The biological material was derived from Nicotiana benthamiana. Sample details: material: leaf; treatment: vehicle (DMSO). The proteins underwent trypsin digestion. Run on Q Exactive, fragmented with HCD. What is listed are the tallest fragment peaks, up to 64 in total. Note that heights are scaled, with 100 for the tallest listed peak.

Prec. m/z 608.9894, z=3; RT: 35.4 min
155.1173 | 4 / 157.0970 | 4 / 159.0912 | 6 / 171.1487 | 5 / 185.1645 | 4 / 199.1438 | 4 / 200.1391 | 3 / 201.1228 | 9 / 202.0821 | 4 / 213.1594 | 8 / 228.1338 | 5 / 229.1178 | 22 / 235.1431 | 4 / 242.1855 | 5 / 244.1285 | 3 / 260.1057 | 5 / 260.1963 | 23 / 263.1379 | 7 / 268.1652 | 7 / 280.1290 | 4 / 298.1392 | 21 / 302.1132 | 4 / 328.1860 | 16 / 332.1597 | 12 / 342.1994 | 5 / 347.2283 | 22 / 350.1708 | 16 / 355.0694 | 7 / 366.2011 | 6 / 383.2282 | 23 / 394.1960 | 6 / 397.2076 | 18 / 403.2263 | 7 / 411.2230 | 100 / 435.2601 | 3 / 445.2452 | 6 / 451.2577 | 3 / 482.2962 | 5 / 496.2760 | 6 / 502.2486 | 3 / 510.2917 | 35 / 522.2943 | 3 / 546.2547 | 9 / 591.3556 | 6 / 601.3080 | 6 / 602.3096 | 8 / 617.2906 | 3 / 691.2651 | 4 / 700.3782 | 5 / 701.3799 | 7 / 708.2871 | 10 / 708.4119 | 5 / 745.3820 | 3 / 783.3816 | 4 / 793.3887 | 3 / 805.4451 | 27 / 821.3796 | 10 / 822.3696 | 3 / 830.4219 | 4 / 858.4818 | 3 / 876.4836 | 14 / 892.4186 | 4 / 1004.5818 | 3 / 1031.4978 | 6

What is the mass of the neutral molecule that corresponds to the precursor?
Take the m/z, subtract 1.00728, multiply what remains by 3, and you get 1823.946 Da.

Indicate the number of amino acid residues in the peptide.
Residue count: 15.

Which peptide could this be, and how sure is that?
KDWYDIKAPSVFDIK [confident]

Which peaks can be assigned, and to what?
805.4451 y7
260.1963 y2
876.4836 y8
821.3796 b6
708.2871 b5
403.2263 y7++
159.0912 W immonium
242.1855 y2-H2O
783.3816 b13++
691.2651 b5-NH3
244.1285 b2
1004.5818 y9
502.2486 b8-NH3++
858.4818 y8-H2O
793.3887 a6
522.2943 y4

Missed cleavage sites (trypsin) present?
2 found, after K1 and K7.

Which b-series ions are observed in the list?
b2, b5, b6 and b13.

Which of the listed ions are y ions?
y2, y4, y7, y8 and y9.

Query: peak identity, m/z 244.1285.
Identity of m/z 244.1285: b2 - the first 2 residues (KD), charge 1+.